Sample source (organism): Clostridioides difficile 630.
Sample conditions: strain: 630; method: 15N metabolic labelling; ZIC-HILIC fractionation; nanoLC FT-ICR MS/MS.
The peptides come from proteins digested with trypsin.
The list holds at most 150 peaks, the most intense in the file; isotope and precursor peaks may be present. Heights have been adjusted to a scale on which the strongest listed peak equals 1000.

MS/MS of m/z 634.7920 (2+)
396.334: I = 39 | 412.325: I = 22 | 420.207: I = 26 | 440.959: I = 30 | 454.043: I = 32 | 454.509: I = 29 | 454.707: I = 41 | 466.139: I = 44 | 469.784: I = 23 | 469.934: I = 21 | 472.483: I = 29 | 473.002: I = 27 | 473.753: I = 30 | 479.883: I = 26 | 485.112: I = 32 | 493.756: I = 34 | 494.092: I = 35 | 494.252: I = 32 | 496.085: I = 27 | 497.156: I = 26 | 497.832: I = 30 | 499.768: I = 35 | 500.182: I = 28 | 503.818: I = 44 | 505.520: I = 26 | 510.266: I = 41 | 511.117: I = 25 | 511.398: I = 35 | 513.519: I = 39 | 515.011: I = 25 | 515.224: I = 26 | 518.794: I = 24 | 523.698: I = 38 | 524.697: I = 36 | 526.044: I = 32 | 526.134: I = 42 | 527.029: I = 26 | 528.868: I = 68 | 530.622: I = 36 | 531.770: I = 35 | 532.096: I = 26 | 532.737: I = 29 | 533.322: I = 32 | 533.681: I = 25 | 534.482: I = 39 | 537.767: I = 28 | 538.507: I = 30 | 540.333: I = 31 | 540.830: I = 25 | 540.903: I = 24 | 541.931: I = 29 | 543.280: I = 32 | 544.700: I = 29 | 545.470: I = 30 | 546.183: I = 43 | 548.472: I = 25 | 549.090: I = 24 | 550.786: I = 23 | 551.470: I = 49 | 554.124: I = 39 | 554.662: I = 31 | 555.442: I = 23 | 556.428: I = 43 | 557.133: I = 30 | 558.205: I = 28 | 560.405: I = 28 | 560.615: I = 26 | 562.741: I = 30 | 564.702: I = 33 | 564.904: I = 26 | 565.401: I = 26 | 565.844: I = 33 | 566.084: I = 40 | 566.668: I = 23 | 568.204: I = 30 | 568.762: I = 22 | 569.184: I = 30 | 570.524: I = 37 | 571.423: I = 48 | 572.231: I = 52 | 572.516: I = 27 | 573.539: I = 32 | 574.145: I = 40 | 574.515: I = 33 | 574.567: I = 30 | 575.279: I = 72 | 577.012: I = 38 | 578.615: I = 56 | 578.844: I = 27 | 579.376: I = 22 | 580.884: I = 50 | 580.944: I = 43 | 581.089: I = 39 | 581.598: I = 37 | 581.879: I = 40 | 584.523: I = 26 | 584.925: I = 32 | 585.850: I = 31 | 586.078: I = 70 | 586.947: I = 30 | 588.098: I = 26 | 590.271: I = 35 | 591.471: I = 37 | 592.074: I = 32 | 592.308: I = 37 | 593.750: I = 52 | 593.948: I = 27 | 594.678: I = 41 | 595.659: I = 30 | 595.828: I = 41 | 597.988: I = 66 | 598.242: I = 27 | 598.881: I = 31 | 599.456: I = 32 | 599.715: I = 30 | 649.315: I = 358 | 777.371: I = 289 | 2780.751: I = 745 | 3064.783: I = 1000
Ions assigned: 420.207 y4+, 649.315 y6+ +TQ, 777.371 y7+ +Q
Best hit: VDNYQTQSGEK, probability 90%
Theoretical neutral mass: 1267.5681 Da
Explained intensity: 11%
Species: Clostridioides difficile
Residues the ladder does not order: V1-Y4, T6-Q7, S8-K11